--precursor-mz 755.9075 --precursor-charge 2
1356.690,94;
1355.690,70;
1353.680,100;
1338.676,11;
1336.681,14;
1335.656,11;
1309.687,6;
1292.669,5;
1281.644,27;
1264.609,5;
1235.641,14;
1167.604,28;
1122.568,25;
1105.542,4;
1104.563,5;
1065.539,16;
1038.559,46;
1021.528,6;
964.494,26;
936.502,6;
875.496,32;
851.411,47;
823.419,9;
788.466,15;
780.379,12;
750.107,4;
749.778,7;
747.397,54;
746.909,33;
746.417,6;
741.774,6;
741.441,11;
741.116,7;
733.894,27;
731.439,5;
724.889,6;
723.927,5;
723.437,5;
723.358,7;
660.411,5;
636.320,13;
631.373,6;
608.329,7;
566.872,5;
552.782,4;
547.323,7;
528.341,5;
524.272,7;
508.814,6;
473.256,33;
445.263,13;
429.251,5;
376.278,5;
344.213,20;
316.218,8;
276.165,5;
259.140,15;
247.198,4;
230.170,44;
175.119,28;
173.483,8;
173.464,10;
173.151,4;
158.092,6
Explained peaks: y1 175.12, y2 276.17, y5 547.32, y6 660.41, y7 731.44, y8 788.47, y9 875.50, y10 1038.56, y11 1167.60, b1 344.21, b2 473.26, b3 636.32, b4 723.36, b5 780.38, b6 851.41, b7 964.49, b8 1065.54, b9 1122.57, b10 1235.64, b11 1336.68, y1-NH3 158.09, y2-NH3 259.14, y4-NH3 429.25, y10-NH3 1021.53, b9-H2O 1104.56, b9-NH3 1105.54, a1 316.22, a2 445.26, a3 608.33, a6 823.42, a7 936.50, precursor-H2O 2+ 746.91, precursor-NH3 2+ 747.40, intact tag 230.17
Best hit: (tmt)-NEYSGALTGLTR (confidence 0.99)
Monoisotopic mass: 1509.7990 Da | Precursor mass error: +0.9 ppm | Explained intensity: 56% | Bonds covered: 11 of 11 | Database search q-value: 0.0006 | Source protein: threonine--tRNA ligase (CHLRE_06g273300v5, A0A2K3DNH7) | Location: 406-417

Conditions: Taxonomy: Chlamydomonas reinhardtii. Sample details: material: extracellular vesicles from culture medium. Digestion enzyme: trypsin. Acquired on Orbitrap Fusion with HCD.